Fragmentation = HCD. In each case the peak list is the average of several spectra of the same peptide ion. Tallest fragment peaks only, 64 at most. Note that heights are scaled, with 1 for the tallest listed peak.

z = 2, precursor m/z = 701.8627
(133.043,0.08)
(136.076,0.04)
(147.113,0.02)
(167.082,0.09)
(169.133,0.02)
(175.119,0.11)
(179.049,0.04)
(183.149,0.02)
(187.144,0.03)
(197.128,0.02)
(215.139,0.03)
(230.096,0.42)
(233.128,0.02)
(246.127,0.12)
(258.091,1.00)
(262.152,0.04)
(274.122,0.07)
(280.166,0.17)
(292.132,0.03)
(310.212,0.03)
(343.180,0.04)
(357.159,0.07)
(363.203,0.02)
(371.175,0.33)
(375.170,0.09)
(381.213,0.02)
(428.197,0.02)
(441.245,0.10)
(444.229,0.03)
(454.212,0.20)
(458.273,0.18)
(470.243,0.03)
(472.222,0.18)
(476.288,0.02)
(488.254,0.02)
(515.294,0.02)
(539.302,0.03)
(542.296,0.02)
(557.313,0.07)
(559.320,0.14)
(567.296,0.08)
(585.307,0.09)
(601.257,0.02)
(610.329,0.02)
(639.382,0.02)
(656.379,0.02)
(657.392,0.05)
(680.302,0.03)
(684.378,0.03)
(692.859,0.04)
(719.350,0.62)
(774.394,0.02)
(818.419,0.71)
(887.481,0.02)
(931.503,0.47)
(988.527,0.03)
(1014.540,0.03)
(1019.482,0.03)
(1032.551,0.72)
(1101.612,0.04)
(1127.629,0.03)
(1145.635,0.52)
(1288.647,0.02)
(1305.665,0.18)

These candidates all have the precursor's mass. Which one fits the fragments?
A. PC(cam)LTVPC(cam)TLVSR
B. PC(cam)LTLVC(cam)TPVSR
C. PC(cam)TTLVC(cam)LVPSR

Choice B, PC(cam)LTLVC(cam)TPVSR. Matches among the b and y ions: 9 for A, 15 for B and 6 for C.

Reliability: 99%
Fragment annotation: 133.043 = C(cam) immonium | 169.133 = internal PV-CO | 175.119 = y1 | 187.144 = internal LT-CO | 197.128 = internal PV | 215.139 = internal LT | 230.096 = a2 | 246.127 = internal C(cam)L-CO | 258.091 = b2 | 262.152 = y2 | 274.122 = internal C(cam)L | 343.180 = a3 | 357.159 = internal C(cam)LT-H2O | 371.175 = b3 | 375.170 = internal C(cam)LT | 441.245 = y4-NH3 | 444.229 = a4 | 454.212 = b4-H2O | 458.273 = y4 | 472.222 = b4 | 488.254 = internal C(cam)LTL | 542.296 = y5-NH3 | 557.313 = a5 | 559.320 = y5 | 567.296 = b5-H2O | 585.307 = b5 | 656.379 = a6 | 684.378 = b6 | 692.859 = precursor-H2O(2+) | 719.350 = y6 | 818.419 = y7 | 931.503 = y8 | 1014.540 = y9-H2O | 1032.551 = y9 | 1127.629 = y10-H2O | 1145.635 = y10 | 1288.647 = y11-NH3 | 1305.665 = y11